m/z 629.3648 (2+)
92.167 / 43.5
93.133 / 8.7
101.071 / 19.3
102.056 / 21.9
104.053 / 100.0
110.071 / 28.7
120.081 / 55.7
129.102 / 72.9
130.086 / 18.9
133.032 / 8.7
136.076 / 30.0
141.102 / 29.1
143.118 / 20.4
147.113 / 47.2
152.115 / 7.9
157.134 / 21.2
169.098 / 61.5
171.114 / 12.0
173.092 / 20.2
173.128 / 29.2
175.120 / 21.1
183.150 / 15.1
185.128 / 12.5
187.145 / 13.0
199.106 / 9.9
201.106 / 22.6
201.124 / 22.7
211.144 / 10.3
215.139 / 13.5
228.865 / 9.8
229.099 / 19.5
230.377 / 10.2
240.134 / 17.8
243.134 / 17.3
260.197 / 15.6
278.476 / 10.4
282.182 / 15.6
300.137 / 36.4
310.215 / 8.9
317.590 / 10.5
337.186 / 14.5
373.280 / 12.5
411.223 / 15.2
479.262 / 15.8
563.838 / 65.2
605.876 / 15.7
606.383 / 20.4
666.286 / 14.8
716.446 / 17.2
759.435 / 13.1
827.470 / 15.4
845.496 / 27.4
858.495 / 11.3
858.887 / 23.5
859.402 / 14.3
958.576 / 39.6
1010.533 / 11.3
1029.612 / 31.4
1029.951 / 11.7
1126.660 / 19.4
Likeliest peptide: MPALETLEILK
Chance of being right: 99%
PTMs: none | Molecular formula: C57H100N12O17S | Matched intensity: 43% | Backbone bonds with an ion: 8 of 10 | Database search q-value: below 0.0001 | Taxon: Mus musculus | Measured neutral mass: 1256.715 Da | Order not shown by the fragments: T6-E8
Marked peaks: 102.056 [Imm-E], 104.053 [Imm-M], 129.102 [y1-18], 130.086 [y1-17], 147.113 [y1], 201.106 [a2], 229.099 [b2], 260.197 [y2], 282.182 [internal PAL], 300.137 [b3], 373.280 [y3], 411.223 [internal PALE], 563.838 [y10(2+)], 716.446 [y6], 845.496 [y7], 958.576 [y8], 1029.612 [y9], 1126.660 [y10]

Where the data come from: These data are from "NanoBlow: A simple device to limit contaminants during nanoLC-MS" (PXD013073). The origin of the sample is Mus musculus. Proteins were digested with trypsin. Acquisition details: instrument Q Exactive, fragmentation HCD.